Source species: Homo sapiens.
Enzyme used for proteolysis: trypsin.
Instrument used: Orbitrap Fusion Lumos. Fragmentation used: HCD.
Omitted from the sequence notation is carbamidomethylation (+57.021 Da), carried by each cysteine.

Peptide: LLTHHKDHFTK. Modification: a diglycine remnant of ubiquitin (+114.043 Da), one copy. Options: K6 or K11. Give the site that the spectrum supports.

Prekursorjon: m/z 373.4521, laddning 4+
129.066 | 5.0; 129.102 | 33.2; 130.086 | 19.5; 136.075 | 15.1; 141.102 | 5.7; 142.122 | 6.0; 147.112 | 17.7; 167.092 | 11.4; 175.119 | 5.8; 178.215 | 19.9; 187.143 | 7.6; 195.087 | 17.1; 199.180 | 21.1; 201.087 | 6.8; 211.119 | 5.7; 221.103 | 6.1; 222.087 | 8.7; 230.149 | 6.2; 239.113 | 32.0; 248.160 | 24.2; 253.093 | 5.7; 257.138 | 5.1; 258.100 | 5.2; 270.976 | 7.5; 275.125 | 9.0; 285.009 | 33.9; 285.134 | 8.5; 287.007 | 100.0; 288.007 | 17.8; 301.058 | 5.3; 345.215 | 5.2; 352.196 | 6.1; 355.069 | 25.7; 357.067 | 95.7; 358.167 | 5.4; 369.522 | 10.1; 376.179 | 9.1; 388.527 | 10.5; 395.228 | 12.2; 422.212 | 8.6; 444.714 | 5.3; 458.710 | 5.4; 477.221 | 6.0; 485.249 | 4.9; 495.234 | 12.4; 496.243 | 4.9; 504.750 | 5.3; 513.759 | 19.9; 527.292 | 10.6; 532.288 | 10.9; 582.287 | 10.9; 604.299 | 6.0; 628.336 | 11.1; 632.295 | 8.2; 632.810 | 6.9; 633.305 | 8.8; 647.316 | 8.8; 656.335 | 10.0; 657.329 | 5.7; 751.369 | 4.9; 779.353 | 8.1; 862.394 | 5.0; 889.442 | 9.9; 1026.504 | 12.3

The peptide is LLTHHK(gg)DHFTK; the site is K6. The ions y1 at 147.112, y2 at 248.160 and y3 at 395.228 fit K6 and not K11.

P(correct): 0.99
Peak identities: 147.112 y1; 248.160 y2; 395.228 y3; 532.288 y4; 647.316 y5; 889.442 y6; 1026.504 y7; 513.759 y7++; 582.287 y8++; 388.527 y8+++; 632.810 y9++; 422.212 y9+++; 129.102 y1-H2O; 130.086 y1-NH3; 230.149 y2-H2O; 504.750 y7-H2O++; 199.180 a2; 352.196 int LTH; 495.234 int HK(gg)D